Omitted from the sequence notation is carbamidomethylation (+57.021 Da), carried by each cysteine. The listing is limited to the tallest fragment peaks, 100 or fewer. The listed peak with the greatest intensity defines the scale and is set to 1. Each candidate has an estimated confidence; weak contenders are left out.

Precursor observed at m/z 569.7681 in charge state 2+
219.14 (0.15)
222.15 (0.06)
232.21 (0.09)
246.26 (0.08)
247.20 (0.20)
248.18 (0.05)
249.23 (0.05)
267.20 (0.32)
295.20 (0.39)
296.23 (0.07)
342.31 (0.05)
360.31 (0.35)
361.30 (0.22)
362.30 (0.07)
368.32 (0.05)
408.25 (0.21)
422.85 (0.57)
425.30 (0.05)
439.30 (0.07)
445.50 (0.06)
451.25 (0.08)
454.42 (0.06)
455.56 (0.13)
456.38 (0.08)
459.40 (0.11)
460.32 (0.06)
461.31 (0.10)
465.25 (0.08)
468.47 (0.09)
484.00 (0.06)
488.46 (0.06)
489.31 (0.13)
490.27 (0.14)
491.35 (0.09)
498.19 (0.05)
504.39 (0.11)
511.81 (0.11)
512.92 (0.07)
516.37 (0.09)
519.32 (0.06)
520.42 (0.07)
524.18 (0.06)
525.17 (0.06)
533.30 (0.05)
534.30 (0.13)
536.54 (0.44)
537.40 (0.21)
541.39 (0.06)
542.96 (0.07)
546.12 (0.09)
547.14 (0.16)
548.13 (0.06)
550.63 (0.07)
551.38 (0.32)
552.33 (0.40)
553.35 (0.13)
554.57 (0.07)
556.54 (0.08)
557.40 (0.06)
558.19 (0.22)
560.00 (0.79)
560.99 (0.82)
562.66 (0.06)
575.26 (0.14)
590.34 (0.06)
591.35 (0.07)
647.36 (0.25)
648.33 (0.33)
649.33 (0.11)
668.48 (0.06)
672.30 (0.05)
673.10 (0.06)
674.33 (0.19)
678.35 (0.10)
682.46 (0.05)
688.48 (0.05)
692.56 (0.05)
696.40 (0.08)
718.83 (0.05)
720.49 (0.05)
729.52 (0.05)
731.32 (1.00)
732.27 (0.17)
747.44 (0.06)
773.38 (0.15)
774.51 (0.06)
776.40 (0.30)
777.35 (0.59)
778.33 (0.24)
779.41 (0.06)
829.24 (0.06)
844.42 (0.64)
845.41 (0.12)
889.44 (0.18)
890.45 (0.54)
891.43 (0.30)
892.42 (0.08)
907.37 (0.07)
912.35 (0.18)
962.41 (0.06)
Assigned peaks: 232.21: y2, 267.20: a2, 295.20: b2, 408.25: b3, 422.85: y8^2+, 461.31: y4, 465.25: b4, 504.39: y9^2+, 558.19: y5-NH3, 560.99: prec-H2O^2+, 575.26: y5, 674.33: y6, 678.35: b6, 731.32: y7, 732.27: y7 13C, 844.42: y8, 845.41: y8 13C, 889.44: b8-H2O, 907.37: b8
Likeliest peptide: MYIGVNNDGR
Est. probability: 99%
Modifications: none | Elemental formula: C47H75N15O16S | Monoisotopic mass: 1137.5237 Da | Precursor error: -1.8 ppm | Backbone bonds with an ion: 7 of 9 | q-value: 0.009 | Precursor neutral mass: 1137.522 Da | Stretches of unproven order: N7-D8, G9-R10

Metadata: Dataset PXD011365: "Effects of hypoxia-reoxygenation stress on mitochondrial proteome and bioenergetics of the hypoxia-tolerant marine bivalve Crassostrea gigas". Species of origin: Magallana gigas. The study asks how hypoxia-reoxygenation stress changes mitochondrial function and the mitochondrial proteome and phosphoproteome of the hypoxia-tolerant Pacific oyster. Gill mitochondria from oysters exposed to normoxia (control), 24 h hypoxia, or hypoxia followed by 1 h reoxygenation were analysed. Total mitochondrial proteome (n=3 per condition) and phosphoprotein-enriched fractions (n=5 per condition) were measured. Sample details: material: gill mitochondria; extract: phosphoprotein-enriched mitochondrial proteins. The sample was digested using trypsin. Fragmentation technique: CID. Low-resolution MS/MS; allow 0.5 m/z on fragment masses.